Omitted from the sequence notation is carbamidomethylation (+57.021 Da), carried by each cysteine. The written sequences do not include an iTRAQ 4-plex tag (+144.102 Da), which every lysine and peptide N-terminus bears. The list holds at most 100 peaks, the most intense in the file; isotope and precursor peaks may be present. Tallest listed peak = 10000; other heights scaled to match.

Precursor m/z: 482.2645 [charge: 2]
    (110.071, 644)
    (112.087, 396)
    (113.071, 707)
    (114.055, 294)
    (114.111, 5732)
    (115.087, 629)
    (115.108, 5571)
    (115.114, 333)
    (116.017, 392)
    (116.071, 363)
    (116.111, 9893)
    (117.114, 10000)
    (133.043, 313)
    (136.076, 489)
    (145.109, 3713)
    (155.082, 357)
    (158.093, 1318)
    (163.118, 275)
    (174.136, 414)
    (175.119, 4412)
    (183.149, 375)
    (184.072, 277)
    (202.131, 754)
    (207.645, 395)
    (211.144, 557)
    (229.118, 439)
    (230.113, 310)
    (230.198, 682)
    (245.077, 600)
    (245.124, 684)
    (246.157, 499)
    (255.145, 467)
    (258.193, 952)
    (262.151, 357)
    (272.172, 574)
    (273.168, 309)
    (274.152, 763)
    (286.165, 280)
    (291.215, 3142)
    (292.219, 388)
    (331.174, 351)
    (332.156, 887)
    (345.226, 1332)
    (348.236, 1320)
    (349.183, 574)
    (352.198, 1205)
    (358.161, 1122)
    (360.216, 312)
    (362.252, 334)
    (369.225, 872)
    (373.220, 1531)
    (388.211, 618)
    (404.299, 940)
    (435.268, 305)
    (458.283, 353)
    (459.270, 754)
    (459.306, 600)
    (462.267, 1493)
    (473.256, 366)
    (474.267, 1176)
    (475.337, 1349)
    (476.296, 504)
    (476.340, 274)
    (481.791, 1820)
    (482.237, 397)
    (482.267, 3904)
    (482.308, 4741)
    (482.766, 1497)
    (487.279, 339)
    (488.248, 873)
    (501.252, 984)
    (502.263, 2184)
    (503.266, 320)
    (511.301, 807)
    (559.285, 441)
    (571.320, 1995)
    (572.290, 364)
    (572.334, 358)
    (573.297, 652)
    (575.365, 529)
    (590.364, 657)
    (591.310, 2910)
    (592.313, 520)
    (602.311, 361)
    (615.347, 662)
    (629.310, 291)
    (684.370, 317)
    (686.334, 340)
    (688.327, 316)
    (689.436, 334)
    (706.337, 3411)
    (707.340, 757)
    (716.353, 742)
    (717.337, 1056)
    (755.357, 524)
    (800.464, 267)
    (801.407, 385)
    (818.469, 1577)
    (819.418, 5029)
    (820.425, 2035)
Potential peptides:
1. IDEISSR 0.99
Elemental formula: C37[13C]3H70N11[15N]O15
Calculated mass: 962.5155 Da
Source protein: Outer dense fiber protein 1 (Odf1, Q61999)
Protein positions: 28-34
Protein's organism: Mus musculus
Observed mass: 962.514 Da
Termini: one end was not made by the enzyme
Fragment annotation: tag reporter (117.114); tag reporter (116.111); tag reporter (114.111); tag reporter (115.108); y1 (175.119); prec 2+ (482.267); intact tag (145.109); y6 (706.337); y5 (591.310); b3 (502.263); b2 (373.220); prec 2+ M+1 (482.766); y4 (462.267); a2 (345.226); y1-NH3 (158.093); a3 (474.267); int DEI (358.161); b1 (258.193); y3-NH3 (332.156); y6 M+1 (707.340); y2-NH3 (245.124); a1 (230.198); b4 (615.347); y5-H2O (573.297); y3 (349.183); y5 M+1 (592.313); R-NH3 immonium (112.087); prec-H2O 2+ (473.256); y2 (262.151); y3-H2O (331.174); tag reporter (115.114); b3 M+1 (503.266); b5-H2O (684.370); y6-H2O (688.327)

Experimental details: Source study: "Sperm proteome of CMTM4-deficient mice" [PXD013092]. The analysed material came from Mus musculus. Experimental condition: material: sperm; itraq mix: Cmtm4 knockout and wild type. Digestion of the proteins employed trypsin. Spectra from Q Exactive.